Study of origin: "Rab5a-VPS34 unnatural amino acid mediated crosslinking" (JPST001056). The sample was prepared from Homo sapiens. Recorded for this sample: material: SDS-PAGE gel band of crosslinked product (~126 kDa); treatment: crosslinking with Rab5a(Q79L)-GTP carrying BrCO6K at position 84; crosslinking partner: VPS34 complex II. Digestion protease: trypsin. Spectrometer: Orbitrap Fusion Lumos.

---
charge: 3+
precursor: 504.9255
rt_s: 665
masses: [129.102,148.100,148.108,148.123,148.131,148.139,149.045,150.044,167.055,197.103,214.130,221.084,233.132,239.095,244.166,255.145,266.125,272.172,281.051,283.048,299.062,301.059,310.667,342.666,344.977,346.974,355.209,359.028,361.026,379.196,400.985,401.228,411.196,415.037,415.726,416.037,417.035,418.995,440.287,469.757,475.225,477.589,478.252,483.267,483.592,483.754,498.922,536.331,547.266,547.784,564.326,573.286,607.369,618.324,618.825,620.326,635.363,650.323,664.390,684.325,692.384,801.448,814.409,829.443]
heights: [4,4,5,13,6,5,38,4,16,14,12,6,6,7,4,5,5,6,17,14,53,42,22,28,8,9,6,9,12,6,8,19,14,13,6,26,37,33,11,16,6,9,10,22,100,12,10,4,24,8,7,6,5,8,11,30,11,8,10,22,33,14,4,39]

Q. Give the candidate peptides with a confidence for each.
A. GRPGPVAGHHQM(ox)PR
Est. probability: 0.99
Runners-up: none

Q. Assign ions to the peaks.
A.
197.10: b2-NH3
214.13: b2
233.13: b5^2
255.15: y2-NH3
266.13: int AGH
272.17: y2
310.67: y5-CH4SO^2
342.67: y5^2
355.21: y3-CH4SO
379.20: y6-CH4SO^2
411.20: y6^2
475.23: y8^2
483.27: y4-CH4SO
483.59: prec-CH4SO^3
483.75: b10^2
498.92: prec-H2O^3
536.33: a6
547.27: y4
547.78: b11^2
564.33: b6
573.29: y10^2
607.37: a7
618.32: y12-CH4SO^2
618.83: y12-CH4SO^2 iso1
620.33: y5-CH4SO
635.36: b7
650.32: y12^2
664.39: a8
684.33: y5
692.38: b8
801.45: a9
814.41: y7-CH4SO
829.44: b9

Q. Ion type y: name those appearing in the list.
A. y2, y4, y5, y6, y8, y10 and y12.

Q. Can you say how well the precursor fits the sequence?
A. From the calculated m/z, 504.9249, an error of +1.2 ppm follows.

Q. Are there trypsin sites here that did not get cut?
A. The peptide contains none.